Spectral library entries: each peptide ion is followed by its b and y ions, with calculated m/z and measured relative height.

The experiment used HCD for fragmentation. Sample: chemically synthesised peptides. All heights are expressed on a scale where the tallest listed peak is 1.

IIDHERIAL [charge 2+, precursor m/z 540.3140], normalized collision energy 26
-----
> Mz: 132.102 h: 0.06 ion: y1
> Mz: 203.139 h: 0.03 ion: y2
> Mz: 227.175 h: 0.16 ion: b2
> Mz: 316.223 h: 0.01 ion: y3
> Mz: 342.202 h: 0.09 ion: b3
> Mz: 369.716 h: 0.24 ion: y6^2
> Mz: 382.706 h: 0.09 ion: b6^2
> Mz: 427.230 h: 0.63 ion: y7^2
> Mz: 439.248 h: 0.16 ion: b7^2
> Mz: 472.324 h: 0.07 ion: y4
> Mz: 474.767 h: 0.50 ion: b8^2
> Mz: 479.261 h: 0.04 ion: b4
> Mz: 483.772 h: 0.61 ion: y8^2
> Mz: 601.367 h: 0.17 ion: y5
> Mz: 608.304 h: 0.04 ion: b5
> Mz: 738.426 h: 0.25 ion: y6
> Mz: 764.405 h: 0.03 ion: b6
> Mz: 853.453 h: 1.00 ion: y7
> Mz: 877.489 h: 0.03 ion: b7
> Mz: 948.526 h: 0.04 ion: b8
> Mz: 966.537 h: 0.11 ion: y8
-----

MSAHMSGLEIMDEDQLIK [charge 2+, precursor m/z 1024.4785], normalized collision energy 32
-----
> Mz: 147.113 h: 0.40 ion: y1
> Mz: 219.080 h: 0.06 ion: b2
> Mz: 260.197 h: 0.43 ion: y2
> Mz: 373.281 h: 0.21 ion: y3
> Mz: 427.176 h: 1.00 ion: b4
> Mz: 501.340 h: 0.20 ion: y4
> Mz: 529.244 h: 0.07 ion: b10^2
> Mz: 558.216 h: 0.56 ion: b5
> Mz: 616.366 h: 0.15 ion: y5
> Mz: 645.248 h: 0.33 ion: b6
> Mz: 702.270 h: 0.17 ion: b7
> Mz: 745.409 h: 0.26 ion: y6
> Mz: 815.354 h: 0.31 ion: b8
> Mz: 860.436 h: 0.21 ion: y7
> Mz: 879.924 h: 0.28 ion: y15^2
> Mz: 944.396 h: 0.57 ion: b9
> Mz: 991.477 h: 0.25 ion: y8
> Mz: 1057.480 h: 0.47 ion: b10
> Mz: 1104.561 h: 0.24 ion: y9
> Mz: 1188.521 h: 0.23 ion: b11
> Mz: 1233.603 h: 0.28 ion: y10
> Mz: 1303.548 h: 0.13 ion: b12
> Mz: 1346.687 h: 0.07 ion: y11
> Mz: 1403.709 h: 0.20 ion: y12
> Mz: 1432.591 h: 0.09 ion: b13
> Mz: 1490.741 h: 0.66 ion: y13
> Mz: 1547.617 h: 0.15 ion: b14
> Mz: 1621.781 h: 0.36 ion: y14
> Mz: 1675.676 h: 0.11 ion: b15
-----

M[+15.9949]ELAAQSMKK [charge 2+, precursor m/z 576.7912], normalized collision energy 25
-----
> Mz: 147.113 h: 0.18 ion: y1
> Mz: 275.208 h: 0.12 ion: y2
> Mz: 277.085 h: 0.60 ion: b2
> Mz: 390.169 h: 0.79 ion: b3
> Mz: 406.248 h: 0.05 ion: y3
> Mz: 438.752 h: 0.10 ion: y8^2
> Mz: 461.206 h: 0.20 ion: b4
> Mz: 493.280 h: 0.15 ion: y4
> Mz: 503.273 h: 0.03 ion: y9^2
> Mz: 532.244 h: 0.06 ion: b5
> Mz: 621.339 h: 0.16 ion: y5
> Mz: 660.302 h: 0.07 ion: b6
> Mz: 692.376 h: 0.57 ion: y6
> Mz: 763.413 h: 1.00 ion: y7
> Mz: 876.497 h: 0.77 ion: y8
> Mz: 878.375 h: 0.05 ion: b8
> Mz: 1005.540 h: 0.10 ion: y9
> Mz: 1006.470 h: 0.07 ion: b9
-----

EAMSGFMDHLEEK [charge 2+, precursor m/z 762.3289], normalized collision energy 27
-----
> Mz: 147.113 h: 0.15 ion: y1
> Mz: 201.087 h: 0.62 ion: b2
> Mz: 276.155 h: 0.29 ion: y2
> Mz: 332.127 h: 0.18 ion: b3
> Mz: 405.198 h: 0.16 ion: y3
> Mz: 419.159 h: 0.06 ion: b4
> Mz: 451.208 h: 0.03 ion: y7^2
> Mz: 476.181 h: 0.03 ion: b5
> Mz: 518.282 h: 0.15 ion: y4
> Mz: 524.742 h: 0.06 ion: y8^2
> Mz: 553.253 h: 0.17 ion: y9^2
> Mz: 596.769 h: 0.54 ion: y10^2
> Mz: 623.249 h: 0.06 ion: b6
> Mz: 655.341 h: 0.31 ion: y5
> Mz: 662.289 h: 0.94 ion: y11^2
> Mz: 697.808 h: 0.25 ion: y12^2
> Mz: 754.290 h: 0.01 ion: b7
> Mz: 770.368 h: 0.34 ion: y6
> Mz: 869.317 h: 0.02 ion: b8
> Mz: 901.408 h: 0.52 ion: y7
> Mz: 1006.376 h: 0.08 ion: b9
> Mz: 1048.477 h: 0.33 ion: y8
> Mz: 1105.498 h: 0.72 ion: y9
> Mz: 1119.460 h: 0.11 ion: b10
> Mz: 1192.530 h: 1.00 ion: y10
> Mz: 1248.502 h: 0.21 ion: b11
> Mz: 1323.571 h: 0.27 ion: y11
> Mz: 1377.545 h: 0.11 ion: b12
> Mz: 1394.608 h: 0.02 ion: y12
-----

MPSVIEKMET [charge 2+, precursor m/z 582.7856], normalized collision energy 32
-----
> Mz: 120.066 h: 0.43 ion: y1
> Mz: 229.101 h: 0.28 ion: b2
> Mz: 249.108 h: 0.05 ion: y2
> Mz: 316.133 h: 0.27 ion: b3
> Mz: 380.149 h: 0.09 ion: y3
> Mz: 415.201 h: 0.12 ion: b4
> Mz: 508.244 h: 0.44 ion: y4
> Mz: 517.265 h: 1.00 ion: y9^2
> Mz: 528.285 h: 0.07 ion: b5
> Mz: 637.286 h: 0.40 ion: y5
> Mz: 657.328 h: 0.08 ion: b6
> Mz: 750.370 h: 0.62 ion: y6
> Mz: 785.423 h: 0.28 ion: b7
> Mz: 849.439 h: 0.33 ion: y7
> Mz: 916.463 h: 0.14 ion: b8
> Mz: 936.471 h: 0.56 ion: y8
> Mz: 1033.523 h: 0.28 ion: y9
> Mz: 1045.506 h: 0.10 ion: b9
-----

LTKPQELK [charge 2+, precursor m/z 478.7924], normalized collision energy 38
-----
> Mz: 147.113 h: 0.33 ion: y1
> Mz: 215.139 h: 0.08 ion: b2
> Mz: 260.197 h: 0.15 ion: y2
> Mz: 307.679 h: 0.04 ion: y5^2
> Mz: 371.727 h: 0.03 ion: y6^2
> Mz: 389.239 h: 0.11 ion: y3
> Mz: 517.298 h: 0.05 ion: y4
> Mz: 614.351 h: 1.00 ion: y5
> Mz: 742.446 h: 0.17 ion: y6
> Mz: 843.493 h: 0.13 ion: y7
-----

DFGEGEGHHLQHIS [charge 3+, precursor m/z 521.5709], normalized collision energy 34
-----
> Mz: 106.050 h: 0.27 ion: y1
> Mz: 110.071 h: 0.72 ion: H immonium
> Mz: 219.134 h: 0.22 ion: y2
> Mz: 263.103 h: 0.53 ion: b2
> Mz: 299.171 h: 0.02 ion: y5^2
> Mz: 320.124 h: 0.20 ion: b3
> Mz: 356.193 h: 0.32 ion: y3
> Mz: 367.701 h: 0.04 ion: y6^2
> Mz: 436.230 h: 0.05 ion: y7^2
> Mz: 464.741 h: 0.12 ion: y8^2
> Mz: 484.251 h: 0.08 ion: y4
> Mz: 529.262 h: 0.04 ion: y9^2
> Mz: 557.773 h: 0.45 ion: y10^2
> Mz: 597.336 h: 0.08 ion: y5
> Mz: 604.260 h: 0.02 ion: b11^2
> Mz: 622.294 h: 0.13 ion: y11^2
> Mz: 650.805 h: 1.00 ion: y12^2
> Mz: 724.339 h: 0.02 ion: y13^2
> Mz: 729.331 h: 0.02 ion: b13^2
> Mz: 734.394 h: 0.13 ion: y6
> Mz: 871.453 h: 0.03 ion: y7
> Mz: 928.475 h: 0.04 ion: y8
> Mz: 1114.539 h: 0.02 ion: y10
-----

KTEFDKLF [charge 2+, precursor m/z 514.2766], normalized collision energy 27
-----
> Mz: 166.086 h: 0.60 ion: y1
> Mz: 230.150 h: 0.15 ion: b2
> Mz: 279.170 h: 0.40 ion: y2
> Mz: 359.193 h: 0.09 ion: b3
> Mz: 375.195 h: 0.05 ion: b6^2
> Mz: 407.265 h: 0.13 ion: y3
> Mz: 431.737 h: 0.92 ion: b7^2
> Mz: 450.229 h: 0.03 ion: y7^2
> Mz: 506.261 h: 0.53 ion: b4
> Mz: 522.292 h: 0.12 ion: y4
> Mz: 621.288 h: 0.45 ion: b5
> Mz: 669.361 h: 0.19 ion: y5
> Mz: 749.383 h: 1.00 ion: b6
> Mz: 798.403 h: 0.36 ion: y6
> Mz: 862.467 h: 0.40 ion: b7
> Mz: 899.451 h: 0.85 ion: y7
-----

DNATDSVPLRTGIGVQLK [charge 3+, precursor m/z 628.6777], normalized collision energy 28
-----
> Mz: 147.113 h: 0.05 ion: y1
> Mz: 230.077 h: 0.59 ion: b2
> Mz: 244.166 h: 0.01 ion: y4^2
> Mz: 260.197 h: 0.06 ion: y2
> Mz: 301.114 h: 0.19 ion: b3
> Mz: 388.255 h: 0.03 ion: y3
> Mz: 402.162 h: 0.06 ion: b4
> Mz: 486.303 h: 0.01 ion: y9^2
> Mz: 544.345 h: 0.05 ion: y5
> Mz: 591.372 h: 0.79 ion: y11^2
> Mz: 640.906 h: 0.18 ion: y12^2
> Mz: 657.429 h: 0.01 ion: y6
> Mz: 684.422 h: 0.48 ion: y13^2
> Mz: 714.451 h: 0.02 ion: y7
> Mz: 741.936 h: 0.87 ion: y14^2
> Mz: 792.459 h: 1.00 ion: y15^2
> Mz: 812.918 h: 0.02 ion: b16^2
> Mz: 815.499 h: 0.02 ion: y8
> Mz: 827.978 h: 0.64 ion: y16^2
> Mz: 1181.736 h: 0.07 ion: y11
-----

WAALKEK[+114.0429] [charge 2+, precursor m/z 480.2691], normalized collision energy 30
-----
> Mz: 258.124 h: 0.38 ion: b2
> Mz: 261.156 h: 0.11 ion: y1
> Mz: 329.161 h: 0.15 ion: b3
> Mz: 390.198 h: 0.15 ion: y2
> Mz: 518.293 h: 0.36 ion: y3
> Mz: 631.377 h: 0.39 ion: y4
> Mz: 699.382 h: 0.04 ion: b6
> Mz: 702.414 h: 1.00 ion: y5
> Mz: 773.452 h: 0.71 ion: y6
-----

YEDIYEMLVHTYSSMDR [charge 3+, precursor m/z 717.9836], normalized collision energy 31
-----
> Mz: 175.119 h: 0.27 ion: y1
> Mz: 290.146 h: 0.02 ion: y2
> Mz: 293.113 h: 0.88 ion: b2
> Mz: 408.140 h: 1.00 ion: b3
> Mz: 421.186 h: 0.02 ion: y3
> Mz: 498.714 h: 0.27 ion: y8^2
> Mz: 508.218 h: 0.05 ion: y4
> Mz: 521.224 h: 0.28 ion: b4
> Mz: 548.248 h: 0.07 ion: y9^2
> Mz: 595.250 h: 0.17 ion: y5
> Mz: 604.790 h: 0.10 ion: y10^2
> Mz: 670.310 h: 0.23 ion: y11^2
> Mz: 734.832 h: 0.26 ion: y12^2
> Mz: 758.314 h: 0.27 ion: y6
> Mz: 816.363 h: 0.82 ion: y13^2
> Mz: 859.361 h: 0.58 ion: y7
> Mz: 872.905 h: 0.20 ion: y14^2
> Mz: 930.419 h: 0.72 ion: y15^2
> Mz: 994.940 h: 0.16 ion: y16^2
> Mz: 996.420 h: 0.91 ion: y8
> Mz: 1095.489 h: 0.35 ion: y9
> Mz: 1208.573 h: 0.18 ion: y10
> Mz: 1339.613 h: 0.10 ion: y11
> Mz: 1468.656 h: 0.06 ion: y12
-----